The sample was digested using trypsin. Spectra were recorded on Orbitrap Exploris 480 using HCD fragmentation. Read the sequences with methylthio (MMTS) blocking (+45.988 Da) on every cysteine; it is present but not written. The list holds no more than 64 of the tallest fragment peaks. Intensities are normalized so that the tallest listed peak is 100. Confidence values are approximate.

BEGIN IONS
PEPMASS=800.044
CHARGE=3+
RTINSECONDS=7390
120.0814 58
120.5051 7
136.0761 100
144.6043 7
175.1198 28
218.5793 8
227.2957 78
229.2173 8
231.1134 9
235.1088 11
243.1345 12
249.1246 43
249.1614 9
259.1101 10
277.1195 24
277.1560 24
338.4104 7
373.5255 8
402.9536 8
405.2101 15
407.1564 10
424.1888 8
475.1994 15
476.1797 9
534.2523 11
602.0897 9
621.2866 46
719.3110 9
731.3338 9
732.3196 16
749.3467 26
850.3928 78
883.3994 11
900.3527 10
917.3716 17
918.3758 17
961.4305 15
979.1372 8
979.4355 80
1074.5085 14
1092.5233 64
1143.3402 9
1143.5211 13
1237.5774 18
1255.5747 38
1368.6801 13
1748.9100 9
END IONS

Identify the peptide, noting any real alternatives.
#1 EFFSFSGDILYLETQSETER (0.99)

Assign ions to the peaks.
Imm-F 120.08, Imm-Y 136.08, y1 175.12, int. FS 235.11, int. LE 243.13, a2 249.12, int. LY-CO 249.16, b2-H2O 259.11, b2 277.12, int. LY 277.16, y3 405.21, int. FSGD 407.16, b3 424.19, y4 534.25, y5 621.29, y6-H2O 731.33, y6-NH3 732.32, y6 749.35, y7 850.39, b8 917.37, b8+i 918.38, y8-H2O 961.43, y8 979.44, y9-H2O 1074.51, y9 1092.52, y10-H2O 1237.58, y10 1255.57, y11 1368.68

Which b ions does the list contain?
b2, b3 and b8.

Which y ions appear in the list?
y1, y3, y4, y5, y6, y7, y8, y9, y10 and y11.